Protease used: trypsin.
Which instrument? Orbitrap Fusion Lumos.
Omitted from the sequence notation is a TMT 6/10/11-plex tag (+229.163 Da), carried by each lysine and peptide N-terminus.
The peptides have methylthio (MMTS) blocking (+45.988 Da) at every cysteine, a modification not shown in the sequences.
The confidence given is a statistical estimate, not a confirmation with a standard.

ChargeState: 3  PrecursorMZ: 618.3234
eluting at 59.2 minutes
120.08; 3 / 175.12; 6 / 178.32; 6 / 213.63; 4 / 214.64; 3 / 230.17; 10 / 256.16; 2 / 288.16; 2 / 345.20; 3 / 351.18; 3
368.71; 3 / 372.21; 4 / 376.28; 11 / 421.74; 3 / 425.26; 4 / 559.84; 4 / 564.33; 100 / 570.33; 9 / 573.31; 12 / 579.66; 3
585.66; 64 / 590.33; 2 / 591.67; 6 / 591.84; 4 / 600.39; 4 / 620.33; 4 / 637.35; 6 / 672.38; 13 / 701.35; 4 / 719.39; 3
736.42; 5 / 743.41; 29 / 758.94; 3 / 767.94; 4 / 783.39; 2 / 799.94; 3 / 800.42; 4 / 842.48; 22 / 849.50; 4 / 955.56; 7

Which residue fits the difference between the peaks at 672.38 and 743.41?
With a residue mass of 71.04, alanine (A) matches the gap of 71.03.

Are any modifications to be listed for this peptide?
Yes: phosphorylation on S10 and oxidation on M11.

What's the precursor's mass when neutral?
The expression (m/z − 1.00728) × 3 evaluates to 1851.948 Da.

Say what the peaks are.
175.12 → y1
214.64 → y3²⁺
230.17 → whole tag
256.16 → y4-CH4SO²⁺
288.16 → y4²⁺
345.20 → b1
351.18 → y6-H3PO4²⁺
573.31 → b3
585.66 → precursor-H3PO4³⁺
591.84 → y11-H3PO4²⁺
672.38 → b4
701.35 → y6-H3PO4
743.41 → b5
800.42 → y7-H3PO4
842.48 → b6
955.56 → b7

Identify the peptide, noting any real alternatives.
DLDVAVLVGS[Phospho]M[Oxidation]PRR, probability 99%

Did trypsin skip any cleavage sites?
Yes; the enzyme missed 1, after R13.